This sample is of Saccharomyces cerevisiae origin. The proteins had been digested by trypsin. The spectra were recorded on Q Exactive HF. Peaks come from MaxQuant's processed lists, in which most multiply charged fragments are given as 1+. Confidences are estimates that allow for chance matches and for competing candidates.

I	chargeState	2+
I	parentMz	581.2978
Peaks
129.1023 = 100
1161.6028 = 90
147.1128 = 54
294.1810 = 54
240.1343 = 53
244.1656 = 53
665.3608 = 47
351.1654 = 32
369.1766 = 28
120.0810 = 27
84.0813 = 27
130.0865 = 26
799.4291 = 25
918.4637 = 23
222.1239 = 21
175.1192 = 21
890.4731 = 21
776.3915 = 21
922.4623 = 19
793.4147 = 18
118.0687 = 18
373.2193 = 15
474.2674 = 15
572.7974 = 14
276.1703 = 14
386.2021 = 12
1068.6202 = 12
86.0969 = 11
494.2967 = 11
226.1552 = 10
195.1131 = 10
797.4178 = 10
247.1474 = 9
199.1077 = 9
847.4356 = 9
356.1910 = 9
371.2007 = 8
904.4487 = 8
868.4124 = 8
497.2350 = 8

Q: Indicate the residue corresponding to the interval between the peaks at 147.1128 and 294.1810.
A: Gap of 147.0682 observed, consistent with residue mass 147.0684 for phenylalanine (F).

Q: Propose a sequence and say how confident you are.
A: (-17.03)-QKEQGNSLFK, near certain

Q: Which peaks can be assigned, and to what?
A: y1-H2O at 129.1023, y1 at 147.1128, y2 at 294.1810, b2 at 240.1343, y6 at 665.3608, b3-H2O at 351.1654, b3 at 369.1766, imm F at 120.0810, imm K-NH3 at 84.0813, y1-NH3 at 130.0865, b2-H2O at 222.1239, y7-NH3 at 776.3915, y8 at 922.4623, y7 at 793.4147, y2-H2O at 276.1703, int KEQ at 386.2021, imm L/I at 86.0969, y4 at 494.2967, y8-H2O at 904.4487, b8 at 868.4124, b4 at 497.2350

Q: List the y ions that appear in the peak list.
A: y1, y2, y4, y6, y7 and y8.

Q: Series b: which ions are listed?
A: b2, b3, b4 and b8.